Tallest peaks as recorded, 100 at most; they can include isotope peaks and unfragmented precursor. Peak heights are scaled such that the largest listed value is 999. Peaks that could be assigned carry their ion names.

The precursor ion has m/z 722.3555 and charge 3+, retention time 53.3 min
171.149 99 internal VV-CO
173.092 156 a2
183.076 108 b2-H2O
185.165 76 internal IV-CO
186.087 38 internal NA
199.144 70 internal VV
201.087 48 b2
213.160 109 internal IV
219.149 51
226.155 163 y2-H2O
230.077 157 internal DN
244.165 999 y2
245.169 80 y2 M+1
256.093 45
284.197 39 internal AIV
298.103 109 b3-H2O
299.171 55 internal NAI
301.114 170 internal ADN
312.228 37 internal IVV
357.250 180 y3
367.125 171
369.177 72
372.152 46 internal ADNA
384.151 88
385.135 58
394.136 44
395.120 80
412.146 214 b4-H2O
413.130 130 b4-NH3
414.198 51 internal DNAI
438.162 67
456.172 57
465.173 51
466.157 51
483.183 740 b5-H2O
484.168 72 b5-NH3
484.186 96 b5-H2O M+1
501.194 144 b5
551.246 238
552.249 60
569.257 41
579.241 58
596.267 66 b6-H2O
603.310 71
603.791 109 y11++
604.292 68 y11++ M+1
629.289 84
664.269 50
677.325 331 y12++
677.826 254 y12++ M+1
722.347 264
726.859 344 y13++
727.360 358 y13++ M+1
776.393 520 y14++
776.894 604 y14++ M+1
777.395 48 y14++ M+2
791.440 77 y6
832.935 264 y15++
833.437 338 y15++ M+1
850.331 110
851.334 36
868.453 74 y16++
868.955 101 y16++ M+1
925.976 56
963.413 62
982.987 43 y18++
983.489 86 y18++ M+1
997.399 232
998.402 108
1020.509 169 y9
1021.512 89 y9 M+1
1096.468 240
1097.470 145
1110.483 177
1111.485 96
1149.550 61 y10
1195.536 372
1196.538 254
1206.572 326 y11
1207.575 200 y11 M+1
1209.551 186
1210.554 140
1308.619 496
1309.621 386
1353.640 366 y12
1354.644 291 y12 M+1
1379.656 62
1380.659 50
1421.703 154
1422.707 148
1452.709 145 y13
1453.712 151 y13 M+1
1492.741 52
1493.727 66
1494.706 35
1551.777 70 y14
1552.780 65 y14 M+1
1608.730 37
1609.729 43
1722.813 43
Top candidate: EADNAIVVFGEGGDRYDIPK (0.99)
Modifications: none; Elemental formula: C95H145N25O33; Monoisotopic mass: 2164.0437 Da; Intensity explained: 64%; Bonds covered: 12 of 19; Protein match: Uncharacterized protein (NVIE_010650, A0A060HNZ6)

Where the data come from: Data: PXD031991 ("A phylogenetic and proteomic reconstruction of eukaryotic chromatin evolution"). Sample details: organism: Acanthamoeba castellanii; extract: acid-extracted histones. The protein sample was treated with trypsin for digestion. These are HCD spectra acquired on Orbitrap Fusion Lumos.